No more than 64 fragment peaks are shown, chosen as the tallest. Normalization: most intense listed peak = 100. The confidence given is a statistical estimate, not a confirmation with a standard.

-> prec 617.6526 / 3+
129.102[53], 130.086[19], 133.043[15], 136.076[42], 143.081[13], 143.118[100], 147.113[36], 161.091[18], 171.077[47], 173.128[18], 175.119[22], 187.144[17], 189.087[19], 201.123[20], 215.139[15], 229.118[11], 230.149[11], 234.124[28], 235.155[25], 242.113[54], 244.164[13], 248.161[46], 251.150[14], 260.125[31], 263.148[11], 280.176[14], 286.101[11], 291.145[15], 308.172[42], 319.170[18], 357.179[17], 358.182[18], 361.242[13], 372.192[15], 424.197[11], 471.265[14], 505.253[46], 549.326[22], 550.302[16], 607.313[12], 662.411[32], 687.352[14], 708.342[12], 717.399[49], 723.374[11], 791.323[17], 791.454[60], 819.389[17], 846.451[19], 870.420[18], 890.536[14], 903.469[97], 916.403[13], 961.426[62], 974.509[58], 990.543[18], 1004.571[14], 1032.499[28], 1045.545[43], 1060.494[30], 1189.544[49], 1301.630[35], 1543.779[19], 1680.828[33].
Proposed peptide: (cam)-LHLEHC(cam)NVELSTLTK
Probability correct: 55%
Competing matches: LH(cam)LEHC(cam)NVELSTLTK 30%
Localization is not certain.
Protein: Adenosylhomocysteinase (BJF96_g5168, A0A2J8F7L7)
Residues: 414-428
Organism: Verticillium dahliae
Assignments, taking the likeliest candidate: 129.102 -> y1-H2O, 130.086 -> y1-NH3, 133.043 -> C(cam) immonium, 143.118 -> a1, 147.113 -> y1, 230.149 -> y2-H2O, 248.161 -> y2, 280.176 -> a2, 308.172 -> b2, 361.242 -> y3, 424.197 -> b6(2+), 549.326 -> y5, 550.302 -> b4, 662.411 -> y6, 687.352 -> b5, 791.454 -> y7, 890.536 -> y8, 961.426 -> b7, 1004.571 -> y9, 1032.499 -> a8, 1060.494 -> b8, 1189.544 -> b9, 1301.630 -> y11, 1543.779 -> y13, 1680.828 -> y14

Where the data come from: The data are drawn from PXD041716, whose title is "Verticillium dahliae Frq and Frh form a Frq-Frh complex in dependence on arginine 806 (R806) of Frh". Taxon: Verticillium dahliae JR2. Sample details: strain: JR2; material: mycelium; medium: simulated xylem medium; time: 2 days; extract: GFP pull-down eluate. The digesting enzyme was trypsin. Note that the instrument was Q Exactive HF. The peak lists were processed by MaxQuant, which moves fragments of known charge to their 1+ m/z.